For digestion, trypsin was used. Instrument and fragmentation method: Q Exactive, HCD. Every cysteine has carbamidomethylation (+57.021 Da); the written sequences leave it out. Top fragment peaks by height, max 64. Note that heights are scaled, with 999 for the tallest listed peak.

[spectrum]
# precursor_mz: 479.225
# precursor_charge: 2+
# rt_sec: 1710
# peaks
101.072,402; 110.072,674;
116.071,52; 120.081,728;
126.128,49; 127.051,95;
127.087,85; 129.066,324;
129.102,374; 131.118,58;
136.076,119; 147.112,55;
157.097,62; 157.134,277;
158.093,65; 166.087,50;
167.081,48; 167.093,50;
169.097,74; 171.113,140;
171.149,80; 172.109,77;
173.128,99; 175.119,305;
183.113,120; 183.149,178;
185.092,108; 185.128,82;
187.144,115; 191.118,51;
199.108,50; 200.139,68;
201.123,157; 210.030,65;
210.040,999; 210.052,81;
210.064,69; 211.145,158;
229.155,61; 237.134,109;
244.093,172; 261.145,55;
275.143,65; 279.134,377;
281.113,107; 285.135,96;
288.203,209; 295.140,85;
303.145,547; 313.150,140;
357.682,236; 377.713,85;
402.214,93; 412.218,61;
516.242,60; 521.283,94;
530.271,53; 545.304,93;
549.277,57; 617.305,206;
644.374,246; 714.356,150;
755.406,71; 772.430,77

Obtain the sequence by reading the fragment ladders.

Precursor m/z 479.225 at 2+ works out to 956.435 Da neutral mass.

y ions: C-terminus first, starting mass water plus a proton (19.018):
y1 166.087: +147.069 = F
y2 303.145: +137.058 = H
y3 402.214: +99.069 = V
y4 530.271: +128.057 = Q
y5 617.305: +87.034 = S
y6 714.356: +97.051 = P
The whole peptide (MH+) lies 243.09 above the last y ion, matching a gap that could be D + Q, or E + N, or G + W

b ladder from the N-terminus, baseline proton = 1.007:
b(n) 129.066: +128.059 = a gap that could be Q, or A + G
b(n) 244.093: +115.027 = D

Combined: [gap 128.059]DPSQVHF. These steps give only the mass of each gap.

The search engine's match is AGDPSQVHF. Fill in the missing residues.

128.059 Da is AG, whose residues add up to 128.059.
Its calculated mass is 956.435 Da, and the precursor gives 956.435.

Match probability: 99%
Identified fragments:
101.072 a2
110.072 imm. H
120.081 imm. F
129.066 b2
166.087 y1
244.093 b3
285.135 y2-18
295.140 int. PSQ-18
303.145 y2
313.150 int. PSQ
357.682 y6^2+
402.214 y3
412.218 int. PSQV
530.271 y4
549.277 int. PSQVH
617.305 y5
714.356 y6